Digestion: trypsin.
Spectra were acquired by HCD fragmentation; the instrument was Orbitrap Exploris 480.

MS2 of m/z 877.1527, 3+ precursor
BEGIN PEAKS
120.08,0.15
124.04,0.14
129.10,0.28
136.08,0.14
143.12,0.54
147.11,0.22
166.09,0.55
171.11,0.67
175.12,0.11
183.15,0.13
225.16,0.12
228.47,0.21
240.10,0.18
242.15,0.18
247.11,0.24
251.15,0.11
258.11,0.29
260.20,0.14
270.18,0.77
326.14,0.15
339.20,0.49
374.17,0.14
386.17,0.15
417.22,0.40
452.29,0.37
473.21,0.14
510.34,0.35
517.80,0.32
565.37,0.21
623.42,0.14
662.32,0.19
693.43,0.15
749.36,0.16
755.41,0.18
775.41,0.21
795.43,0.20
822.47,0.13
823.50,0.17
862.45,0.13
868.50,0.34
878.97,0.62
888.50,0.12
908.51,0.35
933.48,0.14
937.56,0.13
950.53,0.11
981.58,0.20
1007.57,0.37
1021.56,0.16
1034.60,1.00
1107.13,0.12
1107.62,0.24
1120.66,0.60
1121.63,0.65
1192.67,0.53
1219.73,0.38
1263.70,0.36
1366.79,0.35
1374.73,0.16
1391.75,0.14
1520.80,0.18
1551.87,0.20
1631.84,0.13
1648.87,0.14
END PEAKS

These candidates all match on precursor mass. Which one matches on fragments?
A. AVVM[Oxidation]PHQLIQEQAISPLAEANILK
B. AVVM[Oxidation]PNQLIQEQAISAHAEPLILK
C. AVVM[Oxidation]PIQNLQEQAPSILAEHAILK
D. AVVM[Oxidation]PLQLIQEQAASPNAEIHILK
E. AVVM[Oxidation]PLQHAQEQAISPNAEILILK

AVVM[Oxidation]PLQLIQEQAASPNAEIHILK, option D.

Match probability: 99%
Peak labels: [(129.10, "y1-H2O"), (143.12, "a2"), (147.11, "y1"), (171.11, "b2"), (240.10, "internal QE-H2O"), (242.15, "internal LQ"), (247.11, "internal VM[Oxidation]"), (251.15, "internal IH"), (258.11, "internal QE"), (260.20, "y2"), (270.18, "b3"), (339.20, "internal PLQ"), (386.17, "internal QEQ"), (417.22, "b4"), (452.29, "internal PLQL"), (510.34, "y4"), (517.80, "y9 2+"), (565.37, "internal PLQLI"), (623.42, "y5"), (662.32, "internal PNAEIH"), (693.43, "internal PLQLIQ"), (755.41, "b7"), (823.50, "y7"), (868.50, "b8"), (937.56, "y8"), (981.58, "b9"), (1034.60, "y9"), (1107.13, "y20 2+"), (1121.63, "y10"), (1192.67, "y11"), (1263.70, "y12"), (1374.73, "y13-NH3"), (1391.75, "y13"), (1520.80, "y14"), (1631.84, "y15-NH3"), (1648.87, "y15")]